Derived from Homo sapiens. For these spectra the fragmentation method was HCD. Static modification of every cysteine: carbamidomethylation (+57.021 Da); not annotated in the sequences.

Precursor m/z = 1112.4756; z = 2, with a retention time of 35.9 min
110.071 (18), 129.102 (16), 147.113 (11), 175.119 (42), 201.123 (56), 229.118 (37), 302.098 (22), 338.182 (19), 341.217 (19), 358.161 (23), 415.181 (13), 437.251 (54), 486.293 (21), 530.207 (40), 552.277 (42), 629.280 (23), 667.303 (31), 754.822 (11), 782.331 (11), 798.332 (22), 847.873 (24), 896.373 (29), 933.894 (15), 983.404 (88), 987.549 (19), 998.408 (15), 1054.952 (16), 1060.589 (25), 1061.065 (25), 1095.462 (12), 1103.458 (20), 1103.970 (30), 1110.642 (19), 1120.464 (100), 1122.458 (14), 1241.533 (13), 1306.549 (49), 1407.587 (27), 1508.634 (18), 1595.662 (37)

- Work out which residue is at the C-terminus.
  Arginine (R).

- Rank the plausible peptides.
  DLEGDVSTTWHSNDDDVYR (almost certain, 99%)

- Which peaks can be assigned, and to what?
  175.119 is y1, 338.182 is y2, 437.251 is y3, 552.277 is y4, 667.303 is y5, 782.331 is y6, 896.373 is y7, 983.404 is y8, 1120.464 is y9, 1306.549 is y10, 1407.587 is y11, 1508.634 is y12, 754.822 is y12++, 1595.662 is y13, 798.332 is y13++, 847.873 is y14++, 933.894 is y16++, 998.408 is y17++, 1054.952 is y18++, 229.118 is b2, 358.161 is b3, 415.181 is b4, 530.207 is b5, 629.280 is b6, 1241.533 is b11, 201.123 is a2, 1103.458 is p-H2O++, 1103.970 is p-NH3++, 302.098 is internal-EGD, 110.071 is imm(H)

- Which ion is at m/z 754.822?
  m/z 754.822 is identified as y12++, representing the last 12 residues (TTWHSNDDDVYR), charge 2+.

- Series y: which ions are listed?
  y1, y2, y3, y4, y5, y6, y7, y8, y9, y10, y11, y12, y13, y14, y16, y17 and y18.

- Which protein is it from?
  Eukaryotic translation initiation factor 4B (EIF4B, P23588), residues 46 to 64.

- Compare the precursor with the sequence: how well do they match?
  The calculated m/z comes out at 1112.4749, for an error of +0.6 ppm.